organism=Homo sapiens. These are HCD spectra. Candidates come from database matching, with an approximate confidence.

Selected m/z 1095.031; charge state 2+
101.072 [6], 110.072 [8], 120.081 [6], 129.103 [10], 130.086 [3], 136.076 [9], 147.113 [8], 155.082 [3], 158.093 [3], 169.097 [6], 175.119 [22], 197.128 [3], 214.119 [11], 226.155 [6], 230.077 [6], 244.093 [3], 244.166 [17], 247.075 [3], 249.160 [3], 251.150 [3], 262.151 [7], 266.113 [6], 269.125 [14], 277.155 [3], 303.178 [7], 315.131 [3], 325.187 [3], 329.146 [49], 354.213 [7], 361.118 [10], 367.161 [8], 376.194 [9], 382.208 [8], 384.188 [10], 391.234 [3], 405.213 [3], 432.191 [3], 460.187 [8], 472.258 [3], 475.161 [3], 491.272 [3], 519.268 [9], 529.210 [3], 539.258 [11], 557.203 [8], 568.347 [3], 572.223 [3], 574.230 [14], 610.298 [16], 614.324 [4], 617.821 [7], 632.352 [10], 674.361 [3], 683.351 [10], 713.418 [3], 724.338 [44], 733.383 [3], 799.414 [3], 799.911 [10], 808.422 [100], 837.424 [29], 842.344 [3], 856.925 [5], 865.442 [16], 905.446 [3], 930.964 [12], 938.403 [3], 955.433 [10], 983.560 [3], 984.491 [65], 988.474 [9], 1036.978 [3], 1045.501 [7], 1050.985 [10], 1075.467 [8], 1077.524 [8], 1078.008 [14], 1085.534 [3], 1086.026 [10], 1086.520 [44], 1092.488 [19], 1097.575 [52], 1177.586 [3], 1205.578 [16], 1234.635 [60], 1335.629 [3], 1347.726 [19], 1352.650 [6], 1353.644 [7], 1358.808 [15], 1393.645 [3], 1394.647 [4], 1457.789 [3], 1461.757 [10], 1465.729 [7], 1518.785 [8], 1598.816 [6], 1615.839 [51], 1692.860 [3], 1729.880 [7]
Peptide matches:
- VNDMNPGNLHLFINAYNSR (0.99)
PTMs: none | Molecular formula: C95H145N29O29S | Calculated monoisotopic mass: 2188.0484 Da | Intensity explained: 81% | Protein: Protein NDRG1 (NDRG1, Q92597) | Taxon: Homo sapiens | Measured neutral mass: 2188.047 Da | Order not fixed by the main ion series: none
Fragment ions: 110.072 (Imm-H), 120.081 (Imm-F), 136.076 (Imm-Y), 155.082 (int PG), 158.093 (y(1)-NH3), 175.119 (y(1)), 214.119 (b(2)), 230.077 (int ND), 247.075 (int DM), 251.150 (int LH), 262.151 (y(2)), 269.125 (int NPG), 329.146 (b(3)), 361.118 (int NDM), 376.194 (y(3)), 382.208 (int PGNL), 432.191 (a(4)), 460.187 (b(4)), 475.161 (int NDMN), 519.268 (int PGNLH), 539.258 (y(4)), 557.203 (b(5)-NH3), 574.230 (b(5)), 610.298 (y(5)), 617.821 (y(10)++), 632.352 (int PGNLHL), 674.361 (y(11)++), 724.338 (y(6)), 799.414 (y(14)-H2O++), 799.911 (y(14)-NH3++), 808.422 (y(14)++), 837.424 (y(7)), 842.344 (b(8)), 856.925 (y(15)-NH3++), 865.442 (y(15)++), 930.964 (y(16)++), 938.403 (b(9)-NH3), 955.433 (b(9)), 984.491 (y(8)), 988.474 (y(17)++), 1036.978 (y(18)-NH3++), 1045.501 (y(18)++), 1075.467 (b(10)-NH3), 1086.026 (prec-H2O++), 1086.520 (prec-NH3++), 1092.488 (b(10)), 1097.575 (y(9)), 1177.586 (a(11)), 1205.578 (b(11)), 1234.635 (y(10)), 1335.629 (b(12)-NH3), 1347.726 (y(11)), 1352.650 (b(12)), 1353.644 (b(12) iso1), 1461.757 (y(12)), 1465.729 (b(13)), 1518.785 (y(13)), 1598.816 (y(14)-NH3), 1615.839 (y(14)), 1729.880 (y(15))